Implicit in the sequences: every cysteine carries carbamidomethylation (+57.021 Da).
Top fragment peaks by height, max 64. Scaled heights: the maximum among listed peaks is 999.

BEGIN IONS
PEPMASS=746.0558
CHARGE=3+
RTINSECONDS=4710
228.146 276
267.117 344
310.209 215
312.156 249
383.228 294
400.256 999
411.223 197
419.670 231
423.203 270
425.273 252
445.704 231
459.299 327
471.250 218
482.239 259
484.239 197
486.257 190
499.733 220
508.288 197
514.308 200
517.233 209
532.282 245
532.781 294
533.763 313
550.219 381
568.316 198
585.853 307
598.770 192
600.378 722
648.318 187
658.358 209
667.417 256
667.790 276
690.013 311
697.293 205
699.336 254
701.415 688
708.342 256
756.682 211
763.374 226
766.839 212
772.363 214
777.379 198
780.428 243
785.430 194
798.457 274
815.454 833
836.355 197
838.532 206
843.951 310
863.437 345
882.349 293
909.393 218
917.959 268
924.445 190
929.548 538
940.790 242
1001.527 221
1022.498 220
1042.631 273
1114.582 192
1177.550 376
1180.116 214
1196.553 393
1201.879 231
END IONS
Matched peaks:
ion	m/z
b4-H2O	383.23
y4	400.26
b5	532.28
y6	600.38
y7	701.42
b7-H2O	772.36
y8	815.45
y15-H2O^2	843.95
b10-H2O	1177.55
First choice: VLTSMEEYLELLNTSLPGVK, 90%
Modifications: none | Molecular formula: C100H166N22O33S | Theoretical neutral mass: 2235.1708 Da | Explained intensity: 25% | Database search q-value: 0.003 | Measured neutral mass: 2235.146 Da | Order taken from the database: V1-M5, E6-L12, S15-L16, P17-K20

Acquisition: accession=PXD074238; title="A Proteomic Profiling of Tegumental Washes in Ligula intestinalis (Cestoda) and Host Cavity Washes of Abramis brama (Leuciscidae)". The study characterises the host–parasite interface between Ligula intestinalis plerocercoids and their fish host, the common bream. Proteomes of tegumental washes from the parasite surface and of body cavity washes from infected and uninfected bream were compared, with each sample run in duplicate. Sample details: extract: PBS wash with protease inhibitors. Digested with trypsin. MS instrument: timsTOF Pro.